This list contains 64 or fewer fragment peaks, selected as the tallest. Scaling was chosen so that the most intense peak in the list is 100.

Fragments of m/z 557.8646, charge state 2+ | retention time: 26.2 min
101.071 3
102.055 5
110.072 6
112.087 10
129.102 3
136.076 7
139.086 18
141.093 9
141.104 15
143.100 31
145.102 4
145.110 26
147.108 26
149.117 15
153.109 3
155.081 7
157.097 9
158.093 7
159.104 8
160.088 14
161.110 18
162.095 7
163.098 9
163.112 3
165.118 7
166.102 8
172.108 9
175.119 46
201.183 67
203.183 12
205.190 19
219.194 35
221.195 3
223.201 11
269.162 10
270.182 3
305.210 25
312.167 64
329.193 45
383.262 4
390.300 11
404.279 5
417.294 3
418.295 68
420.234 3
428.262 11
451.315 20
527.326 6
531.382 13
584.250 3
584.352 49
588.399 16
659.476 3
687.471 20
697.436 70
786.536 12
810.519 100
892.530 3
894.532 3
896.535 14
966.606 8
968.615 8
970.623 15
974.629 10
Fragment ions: {"y1 +R": 175.119, "y3 +PG": 329.193, "y4 +V": 428.262, "y5 +V": 527.326, "y6 +G": 584.352, "y7 +L": 697.436, "b1 +[iTRAQ8plex]-L": 418.295, "b2 +L": 531.382, "b3 +G": 588.399, "b4 +V": 687.471, "b5 +V": 786.536, "y1-17": 158.093, "y3-17": 312.167, "a1": 390.300, "a4": 659.476, "int. LGV": 270.182, "imm R-17": 112.087}
Interpretation: [iTRAQ8plex]-LLGVVPGR (firm)
Modified residues: an iTRAQ 8-plex tag on the N-terminus
Formula: C44[13C]7H91N14[15N]O12
Error: -2.7 ppm
Share of listed intensity explained: 41%
Backbone bonds with an ion: 6 of 7
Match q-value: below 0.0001
Source protein: Immunoglobulin superfamily, member 8 (A0A3Q1FFY7)
Position in protein: 219-226
Residues whose order the peaks leave open: P6-G7

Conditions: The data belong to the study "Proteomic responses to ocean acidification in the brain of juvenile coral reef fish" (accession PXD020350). The biological source of the sample is Acanthochromis polyacanthus. Sample details: material: whole brain; time: juvenile, 5 weeks old; extract: protein, tryptic peptides, SCX fractionated; mixed channels: control and elevated CO2 (short-term, long-term, inter-generational) for sensitive and tolerant parental phenotypes. The digesting enzyme was trypsin. Instrument | Q Exactive HF.